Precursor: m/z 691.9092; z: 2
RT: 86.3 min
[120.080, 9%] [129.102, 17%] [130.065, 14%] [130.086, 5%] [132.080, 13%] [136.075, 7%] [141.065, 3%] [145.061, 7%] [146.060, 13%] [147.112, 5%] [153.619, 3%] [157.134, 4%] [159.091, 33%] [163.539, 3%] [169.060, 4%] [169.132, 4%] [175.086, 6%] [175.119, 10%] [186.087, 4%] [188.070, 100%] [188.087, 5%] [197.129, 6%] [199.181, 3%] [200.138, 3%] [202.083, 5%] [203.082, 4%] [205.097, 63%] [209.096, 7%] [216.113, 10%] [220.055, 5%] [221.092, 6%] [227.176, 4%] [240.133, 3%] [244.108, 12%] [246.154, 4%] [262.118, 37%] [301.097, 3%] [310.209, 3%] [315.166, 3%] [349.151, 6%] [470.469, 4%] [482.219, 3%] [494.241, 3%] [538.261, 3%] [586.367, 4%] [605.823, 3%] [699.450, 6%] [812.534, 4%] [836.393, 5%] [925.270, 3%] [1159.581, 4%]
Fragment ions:
- b2-NH3+, 169.060
- y1+, 175.119
- b2+, 186.087
- y2+, 246.154
- y5+, 586.367
- y6+, 699.450
- y7+, 812.534
Plausible peptides:
  ANSNLALLNLLAR, probability 90%
Mods: none
Molecular formula: C60H107N19O18
Theoretical neutral mass: 1381.8041 Da
Precursor mass error: -0.2 ppm
Share of listed intensity explained: 7%
Bond coverage: 6 of 12
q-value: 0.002
Observed mass: 1381.804 Da
Residues the ladder does not order: A1-N2, S3-A6, N9-L11

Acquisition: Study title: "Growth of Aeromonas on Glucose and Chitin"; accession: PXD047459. The study covers Aeromonas bestiarum and Aeromonas rivuli. Cell pellets were lysed with beads and sonication; proteins from cells or supernatant were TCA precipitated, reduced, alkylated and trypsin digested, then HLB desalted. NanoLC C18 with a 240 min gradient on a Q Exactive Plus, DDA top10 HCD, duplicate injections. Conditions of this sample: strain: DSM 13956; material: culture supernatant (secretome); medium: M9 minimal medium with amorphous chitin 0.5 g/L. The enzyme used for digestion was trypsin. Peptide fragmentation: HCD.